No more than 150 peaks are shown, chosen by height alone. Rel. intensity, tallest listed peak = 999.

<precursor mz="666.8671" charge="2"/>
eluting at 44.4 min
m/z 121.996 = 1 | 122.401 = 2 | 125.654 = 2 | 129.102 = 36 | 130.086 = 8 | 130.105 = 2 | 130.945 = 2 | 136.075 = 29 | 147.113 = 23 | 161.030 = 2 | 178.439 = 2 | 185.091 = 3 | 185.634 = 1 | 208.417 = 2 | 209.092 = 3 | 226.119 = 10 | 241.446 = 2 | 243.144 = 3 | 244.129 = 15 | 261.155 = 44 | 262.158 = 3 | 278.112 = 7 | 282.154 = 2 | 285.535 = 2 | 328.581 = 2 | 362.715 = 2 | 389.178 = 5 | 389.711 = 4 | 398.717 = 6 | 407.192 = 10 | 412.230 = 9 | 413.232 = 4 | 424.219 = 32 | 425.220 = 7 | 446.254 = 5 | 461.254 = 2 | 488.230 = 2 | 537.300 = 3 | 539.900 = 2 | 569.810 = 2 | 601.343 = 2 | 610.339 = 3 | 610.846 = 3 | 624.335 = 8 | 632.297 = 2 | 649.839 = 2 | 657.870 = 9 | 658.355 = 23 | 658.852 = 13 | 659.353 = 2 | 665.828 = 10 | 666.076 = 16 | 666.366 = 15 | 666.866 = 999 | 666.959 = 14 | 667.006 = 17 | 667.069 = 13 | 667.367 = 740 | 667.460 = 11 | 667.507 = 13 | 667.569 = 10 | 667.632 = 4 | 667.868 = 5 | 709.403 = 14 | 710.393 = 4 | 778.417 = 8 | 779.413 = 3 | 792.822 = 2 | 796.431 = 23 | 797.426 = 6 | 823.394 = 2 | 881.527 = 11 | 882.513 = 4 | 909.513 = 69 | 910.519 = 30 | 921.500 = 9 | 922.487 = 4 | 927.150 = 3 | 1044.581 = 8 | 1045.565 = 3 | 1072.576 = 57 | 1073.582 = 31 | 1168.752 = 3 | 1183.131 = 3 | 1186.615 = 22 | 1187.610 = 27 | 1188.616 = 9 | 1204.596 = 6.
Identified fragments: 129.102: y1-H2O, 130.086: y1-NH3, 130.105: y1-H2O+i, 136.075: immonium Y, 147.113: y1, 185.091: b2, 243.144: y2-H2O, 244.129: y2-NH3, 261.155: y2, 262.158: y2+i, 278.112: int(YN), 389.711: b8-H2O^2, 398.717: b8^2, 407.192: y3-NH3, 412.230: b4, 413.232: b4+i, 424.219: y3, 425.220: y3+i, 446.254: b9-H2O^2, 461.254: y8^2, 537.300: y4, 601.343: y11-H2O^2, 610.339: b6, 624.335: y5, 657.870: parent-H2O^2, 658.355: parent-NH3^2, 658.852: parent-NH3^2+i, 659.353: parent-NH3^2+2i, 666.866: parent^2, 709.403: b7, 778.417: b8-H2O, 796.431: b8, 909.513: b9, 910.519: b9+i, 921.500: y8, 1044.581: a10, 1072.576: b10, 1073.582: b10+i, 1186.615: b11, 1187.610: b11+i, 1188.616: b11+2i
Top candidate: [+42.0106]-AAARPTVSIYNK (secure, 99%)
PTMs: acetylation on the N-terminus; Chemical formula: C59H97N17O18; Monoisotopic mass: 1331.7197 Da; Bonds covered: 8 of 11; Protein: Large ribosomal subunit protein uL4B (rpl401, Q9P784); Organism: Schizosaccharomyces pombe; Neutral mass: 1331.720 Da; Order taken from the database: A1-A2, A3-R4, P5-T6

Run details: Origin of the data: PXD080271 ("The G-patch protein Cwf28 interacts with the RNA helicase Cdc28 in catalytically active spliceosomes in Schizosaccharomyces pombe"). organism=Schizosaccharomyces pombe. The sample: strain: h- cwf28-TAP::KanMX4; genotype: Cwf28 C-terminally TAP-tagged; material: tandem affinity purification eluate from cells; treatment: bait: Cwf28-TAP; medium: YE + 5S, 32 °C; extract: tandem affinity purification, tryptic digest. Enzyme: trypsin. MS/MS on LTQ Orbitrap Elite, fragmentation by HCD.